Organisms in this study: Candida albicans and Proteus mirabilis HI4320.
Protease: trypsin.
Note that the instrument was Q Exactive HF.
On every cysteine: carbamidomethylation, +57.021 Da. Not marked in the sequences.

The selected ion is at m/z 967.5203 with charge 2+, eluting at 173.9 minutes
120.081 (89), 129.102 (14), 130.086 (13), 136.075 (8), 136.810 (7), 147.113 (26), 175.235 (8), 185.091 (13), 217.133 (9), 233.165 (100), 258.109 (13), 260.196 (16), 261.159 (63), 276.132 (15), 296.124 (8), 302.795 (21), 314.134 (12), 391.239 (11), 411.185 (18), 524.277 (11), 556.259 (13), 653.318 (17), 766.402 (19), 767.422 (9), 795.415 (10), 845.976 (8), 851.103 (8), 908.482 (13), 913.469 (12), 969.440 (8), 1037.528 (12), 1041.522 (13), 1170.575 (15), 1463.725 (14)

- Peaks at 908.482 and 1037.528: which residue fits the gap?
  Gap: 129.046 | Match: glutamate (E) | Residue mass: 129.043

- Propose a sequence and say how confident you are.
  FILPPSEIELFQEMIK
Confidence: almost certain

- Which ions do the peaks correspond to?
  147.113 = y1; 260.196 = y2; 391.239 = y3; 795.415 = y6; 908.482 = y7; 1037.528 = y8; 1463.725 = y12; 261.159 = b2; 129.102 = y1-H2O; 130.086 = y1-NH3; 766.402 = b7-H2O; 233.165 = a2; 185.091 = int. PS; 258.109 = int. QE; 276.132 = int. FQ; 296.124 = int. PSE-H2O; 314.134 = int. PSE; 411.185 = int. PPSE; 556.259 = int. PSEIE; 120.081 = F immonium

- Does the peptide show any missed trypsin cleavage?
  There are none.